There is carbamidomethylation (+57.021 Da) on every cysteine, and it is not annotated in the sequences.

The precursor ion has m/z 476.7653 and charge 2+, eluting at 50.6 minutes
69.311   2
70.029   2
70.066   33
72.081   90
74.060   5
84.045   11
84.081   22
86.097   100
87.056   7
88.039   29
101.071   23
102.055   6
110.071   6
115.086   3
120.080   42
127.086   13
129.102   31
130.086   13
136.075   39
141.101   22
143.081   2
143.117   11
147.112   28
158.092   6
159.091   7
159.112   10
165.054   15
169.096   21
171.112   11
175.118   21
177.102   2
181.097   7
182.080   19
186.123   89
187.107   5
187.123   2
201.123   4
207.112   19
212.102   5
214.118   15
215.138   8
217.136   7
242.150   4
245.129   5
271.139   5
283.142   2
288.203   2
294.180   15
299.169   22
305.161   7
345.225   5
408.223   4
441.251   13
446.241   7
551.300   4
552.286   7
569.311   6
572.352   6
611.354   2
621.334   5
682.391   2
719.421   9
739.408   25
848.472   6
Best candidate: NVGLQFFK
Assignment confidence: 0.99
Order not shown by the fragments: N1-V2
Annotation:
immonium V: 72.081
immonium Q-NH3: 84.045
immonium K-NH3: 84.081
immonium L/I: 86.097
a1: 87.056
immonium Q: 101.071
immonium F: 120.080
y1-H2O: 129.102
y1-NH3: 130.086
int. GL-CO: 143.117
y1: 147.112
int. GL: 171.112
a2: 186.123
b2: 214.118
int. LQ: 242.150
b3: 271.139
y2: 294.180
int. GLQ: 299.169
y3: 441.251
int. GLQF: 446.241
y4-NH3: 552.286
y4: 569.311
y5: 682.391
y6: 739.408

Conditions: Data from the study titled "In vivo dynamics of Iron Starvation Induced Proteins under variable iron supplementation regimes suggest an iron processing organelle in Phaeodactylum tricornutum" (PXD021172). Sampled organism(s): Phaeodactylum tricornutum. Sample conditions: material: cells. Digestion enzyme: trypsin. The instrument in this experiment was Q Exactive Plus.